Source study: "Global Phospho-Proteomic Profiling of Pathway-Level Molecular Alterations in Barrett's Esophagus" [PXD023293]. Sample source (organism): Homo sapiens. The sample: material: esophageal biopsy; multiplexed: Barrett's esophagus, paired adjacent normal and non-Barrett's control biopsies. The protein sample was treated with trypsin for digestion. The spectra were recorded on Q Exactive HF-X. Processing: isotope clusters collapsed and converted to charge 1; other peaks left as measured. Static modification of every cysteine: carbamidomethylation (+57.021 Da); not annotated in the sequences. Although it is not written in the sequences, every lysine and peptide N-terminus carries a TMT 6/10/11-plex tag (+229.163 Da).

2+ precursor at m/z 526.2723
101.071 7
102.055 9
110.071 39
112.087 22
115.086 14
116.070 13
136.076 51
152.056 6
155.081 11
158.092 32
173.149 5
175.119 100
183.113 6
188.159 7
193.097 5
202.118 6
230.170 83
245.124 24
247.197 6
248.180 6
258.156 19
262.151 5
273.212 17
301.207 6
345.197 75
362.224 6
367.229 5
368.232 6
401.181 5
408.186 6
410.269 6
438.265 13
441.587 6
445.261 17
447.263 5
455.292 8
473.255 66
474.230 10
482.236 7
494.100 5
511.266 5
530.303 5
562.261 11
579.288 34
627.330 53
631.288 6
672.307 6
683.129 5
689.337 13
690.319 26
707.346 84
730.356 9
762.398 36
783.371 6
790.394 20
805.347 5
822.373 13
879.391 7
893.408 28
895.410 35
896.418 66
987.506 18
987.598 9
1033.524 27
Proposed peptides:
* DQPGYSR	firm
Mods: only the fixed ones | Monoisotopic mass: 1050.5297 Da | Mass error: +0.3 ppm | Bonds covered: 6 of 6 | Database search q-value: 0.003 | Protein: C-type mannose receptor 2 (MRC2, Q9UBG0) | Measured neutral mass: 1050.530 Da | Order not shown by the fragments: none
Ion assignments: 101.071 Imm-Q, 112.087 Imm-R-17, 136.076 Imm-Y, 155.081 int PG, 158.092 y1-17, 175.119 y1, 230.170 cleaved tag, 245.124 y2-17, 262.151 y2, 345.197 b1, 408.186 y3-17, 445.261 a2, 473.255 b2, 482.236 y4, 562.261 y5-17, 579.288 y5, 627.330 b4, 689.337 y6-18, 690.319 y6-17, 707.346 y6, 762.398 a5, 790.394 b5